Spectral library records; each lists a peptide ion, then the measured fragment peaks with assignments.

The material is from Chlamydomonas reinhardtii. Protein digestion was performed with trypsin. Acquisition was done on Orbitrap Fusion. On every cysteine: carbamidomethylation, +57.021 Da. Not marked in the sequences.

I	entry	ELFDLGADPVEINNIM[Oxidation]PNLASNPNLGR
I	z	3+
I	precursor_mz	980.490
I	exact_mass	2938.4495
[212.10, 10%] <int(PN)>
[215.14, 9%] <a2>
[225.12, 2%] <b2-H2O>
[228.14, 3%]
[229.09, 4%] <int(NN)>
[232.14, 8%] <y2>
[243.13, 11%] <b2>
[263.10, 11%] <int(FD)>
[325.19, 5%] <int(PNL)>
[326.17, 8%] <int(PVE)>
[342.18, 5%] <int(INN)>
[345.22, 2%] <y3>
[357.18, 2%] <int(EIN)>
[358.16, 2%]
[372.19, 5%] <b3-H2O>
[375.17, 2%] <int(NIM[Oxidation])>
[376.19, 4%] <int(LFD)>
[439.26, 2%] <int(PVEI)>
[441.20, 5%]
[472.20, 2%]
[487.22, 10%] <b4-H2O>
[489.21, 2%] <int(NNIM[Oxidation])>
[505.23, 13%] <b4>
[553.30, 2%] <int(PVEIN)>
[554.28, 2%]
[556.32, 23%] <y5>
[576.81, 5%] <y11²⁺>
[584.31, 2%]
[590.32, 2%] <a5>
[600.30, 2%] <b5-H2O>
[618.32, 7%] <b5>
[619.27, 2%]
[633.28, 2%]
[650.32, 6%] <y12²⁺>
[657.32, 2%] <b6-H2O>
[667.34, 6%] <int(PVEINN)>
[670.36, 9%] <y6>
[680.09, 2%]
[682.34, 4%]
[746.37, 5%] <b7>
[757.39, 22%] <y7>
[780.42, 6%]
[797.36, 2%]
[828.43, 28%] <y8>
[843.39, 2%] <b8-H2O>
[861.40, 8%] <b8>
[910.43, 7%]
[927.44, 2%]
[941.52, 12%] <y9>
[1006.47, 2%]
[1008.03, 2%]
[1039.51, 2%] <b10-H2O>
[1055.55, 7%] <y10>
[1057.52, 4%] <b10>
[1135.58, 6%] <y11-NH3>
[1152.61, 100%] <y11>
[1186.56, 4%] <b11>
[1235.65, 15%] <y12-CH4SO>
[1299.65, 18%] <b12>
[1348.76, 2%]
[1412.72, 2%] <y13>
[1526.76, 2%] <y14>
[1528.75, 2%]
[1576.83, 2%]
$$$$
Certainty: very strong

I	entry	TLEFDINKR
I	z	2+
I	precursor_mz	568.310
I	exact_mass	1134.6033
[84.04, 2%] <Imm-E-H2O>
[86.10, 14%] <Imm-L/I>
[101.07, 3%]
[102.06, 3%] <Imm-E>
[129.10, 2%]
[143.12, 3%]
[169.13, 2%]
[175.12, 12%] <y1>
[187.14, 100%] <a2>
[215.14, 35%] <b2>
[243.14, 2%] <int(LE)>
[249.12, 2%]
[344.18, 6%] <b3>
[396.72, 3%] <y6²⁺>
[417.25, 6%] <y3>
[452.24, 10%] <y7-H2O²⁺>
[461.24, 2%] <y7²⁺>
[517.78, 2%] <y8²⁺>
[530.34, 17%] <y4>
[645.37, 20%] <y5>
[792.43, 36%] <y6>
[903.47, 6%] <y7-H2O>
[921.48, 42%] <y7>
$$$$
Certainty: very strong

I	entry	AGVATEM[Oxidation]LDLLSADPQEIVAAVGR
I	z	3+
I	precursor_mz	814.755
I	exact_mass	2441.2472
[175.12, 6%] <y1>
[183.11, 6%]
[209.08, 5%]
[226.12, 51%] <int(PQ)>
[228.13, 7%] <b3>
[232.14, 33%] <y2>
[274.10, 9%] <int(SAD)>
[331.21, 11%] <y3>
[355.16, 44%] <int(PQE)>
[402.25, 35%] <y4>
[462.76, 5%] <y9-H2O²⁺>
[470.19, 6%] <int(DPQE)>
[473.28, 48%] <y5>
[511.78, 9%] <y10-NH3²⁺>
[520.30, 45%] <y10²⁺>
[572.35, 75%] <y6>
[685.44, 58%] <y7>
[789.38, 6%] <b8>
[904.41, 26%] <b9>
[925.51, 16%] <y9-NH3>
[942.54, 25%] <y9>
[999.48, 7%] <b10-H2O>
[1017.49, 30%] <b10>
[1039.59, 100%] <y10>
[1154.63, 10%]
[1155.62, 8%]
[1199.59, 6%] <b12-H2O>
[1225.65, 7%] <y12>
[1226.67, 6%]
[1312.68, 10%] <y13>
[1336.55, 6%]
[1403.67, 7%] <b14>
$$$$
Certainty: very strong